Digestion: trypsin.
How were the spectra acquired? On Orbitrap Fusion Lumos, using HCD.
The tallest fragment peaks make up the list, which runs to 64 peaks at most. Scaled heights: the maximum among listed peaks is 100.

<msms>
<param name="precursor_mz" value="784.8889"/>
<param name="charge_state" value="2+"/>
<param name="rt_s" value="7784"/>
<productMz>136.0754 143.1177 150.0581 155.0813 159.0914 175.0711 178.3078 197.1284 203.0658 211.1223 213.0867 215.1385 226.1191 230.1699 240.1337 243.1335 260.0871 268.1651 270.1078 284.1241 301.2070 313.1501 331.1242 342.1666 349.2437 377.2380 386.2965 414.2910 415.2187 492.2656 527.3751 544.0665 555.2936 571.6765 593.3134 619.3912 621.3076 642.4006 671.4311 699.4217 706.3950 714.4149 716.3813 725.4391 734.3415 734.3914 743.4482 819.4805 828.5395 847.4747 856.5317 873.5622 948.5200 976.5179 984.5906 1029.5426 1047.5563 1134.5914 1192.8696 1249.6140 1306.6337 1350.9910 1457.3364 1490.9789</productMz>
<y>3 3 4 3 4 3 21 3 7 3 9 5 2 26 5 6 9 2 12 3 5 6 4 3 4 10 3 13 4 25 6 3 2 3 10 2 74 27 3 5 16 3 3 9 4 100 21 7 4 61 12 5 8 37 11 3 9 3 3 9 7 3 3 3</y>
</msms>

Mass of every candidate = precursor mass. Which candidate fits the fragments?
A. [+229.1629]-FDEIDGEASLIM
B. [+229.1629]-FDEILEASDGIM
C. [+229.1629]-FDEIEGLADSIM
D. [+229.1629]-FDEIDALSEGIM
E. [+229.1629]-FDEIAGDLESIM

Answer: B

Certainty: 0.99
Ion assignments:
y1	150.06
SD-CO internal	175.07
SD internal	203.07
EI-CO internal	215.14
tag ion	230.17
EI internal	243.13
SDG internal	260.09
ASDG internal	331.12
a1	349.24
b1	377.24
b2	492.27
a3	593.31
b3	621.31
a4	706.40
b4-H2O	716.38
b4	734.39
a5	819.48
b5	847.47
a6	948.52
b6	976.52
b7-H2O	1029.54
b7	1047.56
b8	1134.59
b9	1249.61
b10	1306.63